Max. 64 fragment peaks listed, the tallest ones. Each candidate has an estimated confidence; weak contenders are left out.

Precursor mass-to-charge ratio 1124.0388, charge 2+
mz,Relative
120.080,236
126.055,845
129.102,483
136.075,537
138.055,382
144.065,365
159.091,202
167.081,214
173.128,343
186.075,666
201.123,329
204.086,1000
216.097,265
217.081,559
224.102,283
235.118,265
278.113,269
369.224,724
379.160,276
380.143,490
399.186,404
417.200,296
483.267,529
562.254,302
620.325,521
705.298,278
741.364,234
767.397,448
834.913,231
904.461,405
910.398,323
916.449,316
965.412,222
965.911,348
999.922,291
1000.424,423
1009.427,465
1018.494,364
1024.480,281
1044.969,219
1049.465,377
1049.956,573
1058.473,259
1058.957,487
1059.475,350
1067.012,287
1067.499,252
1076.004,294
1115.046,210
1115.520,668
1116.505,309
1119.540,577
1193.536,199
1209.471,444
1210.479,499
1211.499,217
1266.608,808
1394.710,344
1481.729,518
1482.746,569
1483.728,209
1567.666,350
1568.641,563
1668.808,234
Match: SISEYWSKFTNHFHNPRP
Estimated probability: 99%
PTMs: none
Formula: C104H143N29O28
Calculated mass: 2246.0657 Da
Mass error: -1.2 ppm
Share of listed intensity explained: 38%
Cleavages seen: 12 of 17
Source protein: Uncharacterized protein LOC108253501 (LOC108253501, A0A1S4ELN8)
Position in protein: 24-41
Residues the ladder does not order: S1-I2, S3-E4, Y5-W6, P16-P18
Peak identities: y(10) at 1266.608; y(3) at 369.224; p-NH3^2 at 1115.520; y(9) at 1119.540; Y immonium at 136.075; y(4) at 483.267; y(5) at 620.325; y(12) at 1481.729; SEY internal at 380.143; y(6) at 767.397; y(7) at 904.461; b(4)-H2O at 399.186; y(8) at 1018.494; y(11) at 1394.710; a(2) at 173.128; b(2) at 201.123; b(5)-H2O at 562.254; b(4) at 417.200; F immonium at 120.080; y(12)^2 at 741.364; p-H2O^2 at 1115.046; W immonium at 159.091

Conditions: Organism: Diaphorina citri. The samples were not digested with a protease. Spectra were acquired on Orbitrap Fusion Lumos.